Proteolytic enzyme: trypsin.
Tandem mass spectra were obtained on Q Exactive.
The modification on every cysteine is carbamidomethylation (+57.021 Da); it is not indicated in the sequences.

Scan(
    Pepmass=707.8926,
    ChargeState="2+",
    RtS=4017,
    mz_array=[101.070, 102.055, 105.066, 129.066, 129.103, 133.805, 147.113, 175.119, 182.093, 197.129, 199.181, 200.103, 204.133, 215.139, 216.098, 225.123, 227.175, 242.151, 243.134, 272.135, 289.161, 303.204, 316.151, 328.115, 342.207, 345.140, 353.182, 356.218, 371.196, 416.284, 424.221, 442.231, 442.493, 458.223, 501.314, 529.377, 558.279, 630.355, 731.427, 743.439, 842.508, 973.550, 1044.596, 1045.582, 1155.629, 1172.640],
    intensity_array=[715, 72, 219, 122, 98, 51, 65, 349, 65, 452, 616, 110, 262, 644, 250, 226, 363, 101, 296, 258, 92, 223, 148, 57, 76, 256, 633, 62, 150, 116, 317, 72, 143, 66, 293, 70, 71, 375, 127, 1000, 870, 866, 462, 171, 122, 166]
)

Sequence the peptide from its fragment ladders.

Since the precursor at m/z 707.8926 has charge 2+, its neutral mass is 1413.771 Da.

y series, read from the C-terminus, starting from water plus a proton (19.018):
y1 175.119: +156.101 = R
y2 289.161: +114.042 = N
y4 501.314: +212.153 = a gap that fits L/I + V (order open)
y5 630.355: +129.041 = E
y6 743.439: +113.084 = L/I
y7 842.508: +99.069 = V
y8 973.550: +131.042 = M
y9 1044.596: +71.046 = A
y10 1172.640: +128.044 = Q
End of the y ladder to MH+: 242.14 = a gap that fits E + L/I, or K + N (order open)

b series, read from the N-terminus, starting from a proton (1.007):
b2 243.134: +242.127 = a gap that fits E + L/I, or K + N (order open)
b3 371.196: +128.062 = Q
b4 442.231: +71.035 = A

These singly charged ions give only part of the sequence: <242.127>QAMVLE<212.153>NR. Each L may be isoleucine.

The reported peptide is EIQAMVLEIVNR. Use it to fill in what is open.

- EI: calculated 242.127, observed 242.127
- IV: calculated 212.152, observed 212.153
Calculated mass 1413.765 Da; observed 1413.771 Da.

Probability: 0.99
Matched peaks: {"imm(Q)": 101.070, "a1": 102.055, "y1": 175.119, "int(QA)": 200.103, "a2": 215.139, "b2-H2O": 225.123, "int(IQ)": 242.151, "b2": 243.134, "y2-NH3": 272.135, "y2": 289.161, "b3-H2O": 353.182, "int(LEI)": 356.218, "b3": 371.196, "b4-H2O": 424.221, "b4": 442.231, "y4": 501.314, "y5": 630.355, "y6": 743.439, "y7": 842.508, "y8": 973.550, "y9": 1044.596, "y10-NH3": 1155.629, "y10": 1172.640}